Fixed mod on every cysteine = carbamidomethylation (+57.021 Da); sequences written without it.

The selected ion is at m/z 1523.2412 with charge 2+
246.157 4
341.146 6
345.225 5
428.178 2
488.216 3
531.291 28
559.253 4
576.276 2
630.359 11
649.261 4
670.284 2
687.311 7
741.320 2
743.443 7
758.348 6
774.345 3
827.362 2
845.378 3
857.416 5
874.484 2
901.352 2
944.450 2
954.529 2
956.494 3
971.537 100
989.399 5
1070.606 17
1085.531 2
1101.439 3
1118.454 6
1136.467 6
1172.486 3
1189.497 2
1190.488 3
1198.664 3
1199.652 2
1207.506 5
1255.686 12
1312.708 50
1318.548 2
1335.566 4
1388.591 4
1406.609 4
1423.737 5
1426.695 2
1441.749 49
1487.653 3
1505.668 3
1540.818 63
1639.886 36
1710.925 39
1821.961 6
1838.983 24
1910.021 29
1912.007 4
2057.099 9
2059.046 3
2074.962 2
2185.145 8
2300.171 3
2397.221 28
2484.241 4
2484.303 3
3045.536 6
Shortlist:
  AQSSGMSPDQFAQAVVEGGQVPMLVGEVAR | firm, 99%
Modified residues: none; Molecular formula: C129H209N37O44S2; Calculated monoisotopic mass: 3044.4696 Da; Share of listed intensity explained: 91%; Backbone bonds with an ion: 22 of 29; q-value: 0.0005; Protein match: Trigger factor (tig, A0ABY3ZBJ6); Location: 382-411; Protein's organism: Streptomyces rimosus; Order not fixed by the main ion series: A1-M6, G26-E27, A29-R30
Fragment matches: {"y9": 971.537, "y15": 1540.818, "y13": 1312.708, "y14": 1441.749, "y17": 1710.925, "y16": 1639.886, "y19": 1910.021, "y23": 2397.221, "y5": 531.291, "y18": 1838.983, "y10": 1070.606, "y12": 1255.686, "y6": 630.359, "y20": 2057.099, "y21": 2185.145, "y7": 743.443, "internal PDQFAQ": 687.311, "y18-NH3": 1821.961, "b11-H2O": 1118.454, "b11": 1136.467, "internal PDQ": 341.146, "b12": 1207.506, "y3": 345.225, "y14-H2O": 1423.737, "b10": 989.399, "b14-H2O": 1388.591, "y24": 2484.241, "b14": 1406.609, "y2": 246.157, "b13": 1335.566, "internal PDQFA": 559.253, "b7": 649.261, "b15-H2O": 1487.653, "y11": 1198.664, "b15": 1505.668, "internal PDQF": 488.216, "y22": 2300.171, "b12-NH3": 1190.488, "y8": 874.484, "b21": 2074.962, "b13-NH3": 1318.548, "b12-H2O": 1189.497, "internal SPDQ": 428.178}

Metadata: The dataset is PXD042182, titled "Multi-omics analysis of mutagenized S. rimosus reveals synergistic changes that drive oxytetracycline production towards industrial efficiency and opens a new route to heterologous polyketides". The specimen is from Streptomyces rimosus subsp. rimosus. Experimental condition: material: cells. The protease used was trypsin. Data were collected on Q Exactive HF. Fragment peaks have been charge-reduced to 1+ wherever their charge could be determined.